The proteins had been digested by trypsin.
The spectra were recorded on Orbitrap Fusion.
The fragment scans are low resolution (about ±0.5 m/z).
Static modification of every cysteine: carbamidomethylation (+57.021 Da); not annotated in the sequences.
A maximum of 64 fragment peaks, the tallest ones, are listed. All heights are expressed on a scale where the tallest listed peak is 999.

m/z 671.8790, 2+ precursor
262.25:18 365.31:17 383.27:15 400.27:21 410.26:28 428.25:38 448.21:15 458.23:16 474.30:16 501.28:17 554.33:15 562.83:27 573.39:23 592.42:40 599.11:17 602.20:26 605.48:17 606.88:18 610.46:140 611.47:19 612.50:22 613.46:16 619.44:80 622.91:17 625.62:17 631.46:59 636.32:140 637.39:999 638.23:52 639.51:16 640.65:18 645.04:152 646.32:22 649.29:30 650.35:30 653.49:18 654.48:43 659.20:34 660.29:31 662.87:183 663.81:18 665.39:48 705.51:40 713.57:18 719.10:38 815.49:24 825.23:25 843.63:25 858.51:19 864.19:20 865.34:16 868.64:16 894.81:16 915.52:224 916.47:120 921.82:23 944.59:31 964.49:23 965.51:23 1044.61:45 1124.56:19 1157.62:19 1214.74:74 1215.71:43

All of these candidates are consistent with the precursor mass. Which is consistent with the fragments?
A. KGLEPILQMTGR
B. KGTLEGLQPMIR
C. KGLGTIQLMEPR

A fits best. Matched b and y ions: 9 for A, 3 for B and 4 for C.

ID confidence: secure, 99%
Matched peaks: 400.27 [a4], 410.26 [b4-H2O], 428.25 [b4], 592.42 [y5], 610.46 [a6], 662.87 [p-H2O(2+)], 705.51 [y6], 915.52 [y8], 916.47 [y8 iso1], 1044.61 [y9], 1214.74 [y11], 1215.71 [y11 iso1]